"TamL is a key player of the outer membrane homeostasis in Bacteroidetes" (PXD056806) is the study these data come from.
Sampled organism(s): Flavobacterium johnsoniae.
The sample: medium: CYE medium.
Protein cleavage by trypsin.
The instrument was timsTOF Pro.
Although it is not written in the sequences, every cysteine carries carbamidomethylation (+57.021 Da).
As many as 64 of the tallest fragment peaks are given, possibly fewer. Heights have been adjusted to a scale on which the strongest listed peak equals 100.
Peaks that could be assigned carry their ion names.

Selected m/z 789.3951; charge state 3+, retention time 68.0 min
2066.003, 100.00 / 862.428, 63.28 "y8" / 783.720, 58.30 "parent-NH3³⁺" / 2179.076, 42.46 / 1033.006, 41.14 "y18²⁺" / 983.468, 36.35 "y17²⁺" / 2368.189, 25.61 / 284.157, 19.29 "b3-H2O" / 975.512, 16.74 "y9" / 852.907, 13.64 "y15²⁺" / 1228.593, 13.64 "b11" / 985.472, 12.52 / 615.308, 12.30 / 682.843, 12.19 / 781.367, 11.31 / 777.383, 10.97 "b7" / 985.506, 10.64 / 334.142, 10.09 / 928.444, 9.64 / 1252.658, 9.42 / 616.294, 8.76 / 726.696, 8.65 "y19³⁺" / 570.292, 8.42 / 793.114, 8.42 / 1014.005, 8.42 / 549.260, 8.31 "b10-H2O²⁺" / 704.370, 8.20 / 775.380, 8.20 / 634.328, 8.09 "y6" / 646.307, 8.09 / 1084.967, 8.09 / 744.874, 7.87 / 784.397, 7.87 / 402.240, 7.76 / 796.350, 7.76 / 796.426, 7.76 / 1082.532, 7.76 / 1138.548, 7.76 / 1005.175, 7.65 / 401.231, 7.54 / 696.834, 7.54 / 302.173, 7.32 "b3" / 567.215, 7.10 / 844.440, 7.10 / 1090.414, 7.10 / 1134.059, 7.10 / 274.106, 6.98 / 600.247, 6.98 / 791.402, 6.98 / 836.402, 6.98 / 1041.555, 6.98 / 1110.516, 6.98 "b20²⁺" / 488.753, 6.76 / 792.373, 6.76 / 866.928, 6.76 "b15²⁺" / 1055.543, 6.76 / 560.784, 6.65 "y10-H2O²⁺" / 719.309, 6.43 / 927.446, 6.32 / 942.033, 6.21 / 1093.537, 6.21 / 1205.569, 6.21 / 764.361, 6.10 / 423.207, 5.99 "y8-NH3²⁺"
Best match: TSIVNFDNHSLYLNNATDLSK
Estimated confidence: 0.90
Mods: none
Precursor mass error: +3.6 ppm
Matched intensity: 39%
Cleavages seen: 10 of 20
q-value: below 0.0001
Protein match: Outer membrane receptor proteins, mostly Fe transport (SAMN05444388_113112, A0A1M5UEQ7)
Position in protein: 582-602
Species: Flavobacterium johnsoniae
Neutral mass: 2365.163 Da
Order taken from the database: T1-S2, N5-F6, N8-L11, A16-S20